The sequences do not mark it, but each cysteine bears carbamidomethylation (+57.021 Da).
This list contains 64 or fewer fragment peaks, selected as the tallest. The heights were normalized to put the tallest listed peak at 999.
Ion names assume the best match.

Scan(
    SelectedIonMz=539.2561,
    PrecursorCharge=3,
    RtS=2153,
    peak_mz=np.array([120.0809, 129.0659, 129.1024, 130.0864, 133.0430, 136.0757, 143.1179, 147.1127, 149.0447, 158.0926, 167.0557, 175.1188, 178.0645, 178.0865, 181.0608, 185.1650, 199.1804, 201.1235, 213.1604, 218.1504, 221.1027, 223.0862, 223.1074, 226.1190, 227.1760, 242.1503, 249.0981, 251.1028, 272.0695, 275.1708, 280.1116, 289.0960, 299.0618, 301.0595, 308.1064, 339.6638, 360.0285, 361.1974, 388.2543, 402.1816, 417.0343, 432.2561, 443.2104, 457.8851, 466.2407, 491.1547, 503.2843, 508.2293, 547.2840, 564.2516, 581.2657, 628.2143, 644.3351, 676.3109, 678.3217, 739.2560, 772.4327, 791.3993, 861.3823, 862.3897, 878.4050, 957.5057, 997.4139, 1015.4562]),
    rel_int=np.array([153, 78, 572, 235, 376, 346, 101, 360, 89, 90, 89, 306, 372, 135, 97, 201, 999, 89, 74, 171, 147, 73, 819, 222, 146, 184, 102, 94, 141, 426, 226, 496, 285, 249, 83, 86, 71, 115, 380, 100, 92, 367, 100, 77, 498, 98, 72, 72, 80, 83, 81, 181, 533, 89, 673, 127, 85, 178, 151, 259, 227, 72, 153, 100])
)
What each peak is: 175.1188: y1, 432.2561: y4, 547.2840: y5, 644.3351: y6, 772.4327: y7, 957.5057: y9, 251.1028: b2, 158.0926: y1-17, 223.1074: a2, 120.0809: imm. F, 133.0430: imm. C(cam), 136.0757: imm. Y
Proposed peptide: SYCFTANKPDGSIR
Confidence in the match: high, 99%
Modified residues: only the fixed ones
Elemental formula: C69H106N20O23S
Precursor error: +0.3 ppm
Matched intensity: 24%
Cleavages seen: 7 of 13
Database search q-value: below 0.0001
Species: Homo sapiens
Observed mass: 1614.746 Da

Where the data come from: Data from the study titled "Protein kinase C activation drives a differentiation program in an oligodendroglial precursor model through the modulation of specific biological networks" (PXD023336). The sample derives from Homo sapiens. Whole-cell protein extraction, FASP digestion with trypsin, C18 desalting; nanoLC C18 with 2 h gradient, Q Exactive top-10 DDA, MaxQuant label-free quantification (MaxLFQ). Recorded for this sample: strain: MO3.13 oligodendroglial cell line; material: cells; treatment: untreated control; medium: DMEM high glucose with 10% FBS. Digestion of the proteins employed trypsin. Mass spectrometer: Q Exactive. Fragmentation method: HCD.